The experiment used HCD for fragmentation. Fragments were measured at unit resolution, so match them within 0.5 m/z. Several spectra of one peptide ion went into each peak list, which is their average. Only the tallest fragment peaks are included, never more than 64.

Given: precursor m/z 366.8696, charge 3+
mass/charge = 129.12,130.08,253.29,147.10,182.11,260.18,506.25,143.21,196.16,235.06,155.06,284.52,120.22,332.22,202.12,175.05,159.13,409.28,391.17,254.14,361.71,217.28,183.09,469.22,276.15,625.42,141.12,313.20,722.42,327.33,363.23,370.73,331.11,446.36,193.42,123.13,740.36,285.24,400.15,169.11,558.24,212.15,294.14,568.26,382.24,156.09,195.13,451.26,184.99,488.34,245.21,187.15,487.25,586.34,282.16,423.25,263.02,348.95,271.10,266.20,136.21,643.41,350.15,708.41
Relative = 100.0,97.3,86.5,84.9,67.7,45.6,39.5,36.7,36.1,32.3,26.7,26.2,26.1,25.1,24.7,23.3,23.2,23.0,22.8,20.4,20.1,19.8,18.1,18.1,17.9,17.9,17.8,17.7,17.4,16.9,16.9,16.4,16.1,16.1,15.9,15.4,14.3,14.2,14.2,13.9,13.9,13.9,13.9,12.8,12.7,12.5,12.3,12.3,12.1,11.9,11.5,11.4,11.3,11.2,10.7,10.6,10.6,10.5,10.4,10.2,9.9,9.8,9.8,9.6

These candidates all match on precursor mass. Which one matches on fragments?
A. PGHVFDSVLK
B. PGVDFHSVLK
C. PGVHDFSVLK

C, namely PGVHDFSVLK.

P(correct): 0.99
Peak assignments: 147.10 is y1, 260.18 is y2, 446.36 is y4, 708.41 is y6, 423.25 is y7^2, 155.06 is b2, 391.17 is b4, 196.16 is b4^2, 506.25 is b5, 327.33 is b6^2, 740.36 is b7, 370.73 is b7^2, 129.12 is y1-18, 363.23 is a4, 120.22 is imm(F)